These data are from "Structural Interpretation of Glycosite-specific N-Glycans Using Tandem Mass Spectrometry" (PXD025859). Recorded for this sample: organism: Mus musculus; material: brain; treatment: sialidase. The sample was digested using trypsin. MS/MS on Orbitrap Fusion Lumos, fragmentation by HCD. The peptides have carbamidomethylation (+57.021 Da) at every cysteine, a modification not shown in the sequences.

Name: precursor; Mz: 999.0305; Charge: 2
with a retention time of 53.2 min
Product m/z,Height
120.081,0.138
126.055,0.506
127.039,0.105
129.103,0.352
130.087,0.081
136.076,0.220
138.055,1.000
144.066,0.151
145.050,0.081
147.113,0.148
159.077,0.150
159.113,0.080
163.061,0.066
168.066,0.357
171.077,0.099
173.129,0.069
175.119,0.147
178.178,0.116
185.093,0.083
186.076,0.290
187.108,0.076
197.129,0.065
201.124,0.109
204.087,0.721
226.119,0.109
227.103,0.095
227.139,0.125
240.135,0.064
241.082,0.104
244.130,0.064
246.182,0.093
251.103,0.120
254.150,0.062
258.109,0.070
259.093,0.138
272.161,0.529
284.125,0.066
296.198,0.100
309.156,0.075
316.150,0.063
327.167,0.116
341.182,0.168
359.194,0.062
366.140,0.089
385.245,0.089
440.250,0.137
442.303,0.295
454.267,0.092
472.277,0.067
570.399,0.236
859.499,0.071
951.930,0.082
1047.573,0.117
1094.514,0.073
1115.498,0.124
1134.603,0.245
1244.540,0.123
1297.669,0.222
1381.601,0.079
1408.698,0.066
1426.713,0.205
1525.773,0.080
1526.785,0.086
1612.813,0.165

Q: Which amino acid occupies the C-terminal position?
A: Lysine, written K.

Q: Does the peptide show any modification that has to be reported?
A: Yes. Reportable: deamidation on Q7.

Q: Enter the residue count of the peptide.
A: It contains 19 residues.

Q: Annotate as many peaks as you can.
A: 147.113 y1 | 246.182 y2 | 442.303 y4 | 570.399 y5 | 1047.573 y10 | 1134.603 y11 | 1297.669 y12 | 1426.713 y13 | 1525.773 y14 | 1612.813 y15 | 159.077 b2 | 272.161 b3 | 385.245 b4 | 472.277 b5 | 129.103 y1-H2O | 130.087 y1-NH3 | 1408.698 y13-H2O | 254.150 b3-H2O | 454.267 b5-H2O | 296.198 PVV internal | 316.150 SVQ(+0.98) internal | 341.182 DKP internal | 440.250 DKPV internal | 136.076 imm(Y) | 1526.785 y14+i

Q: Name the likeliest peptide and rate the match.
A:
* SALLSVQ(+0.98)YSSTSSDKPVVK	99%

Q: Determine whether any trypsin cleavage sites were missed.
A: Missed cleavages: none.

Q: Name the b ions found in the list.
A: b2, b3, b4 and b5.

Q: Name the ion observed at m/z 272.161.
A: Assignment for m/z 272.161: b3, i.e. the first 3 residues (SAL), charge 1+.

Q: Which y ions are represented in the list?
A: y1, y2, y4, y5, y10, y11, y12, y13, y14 and y15.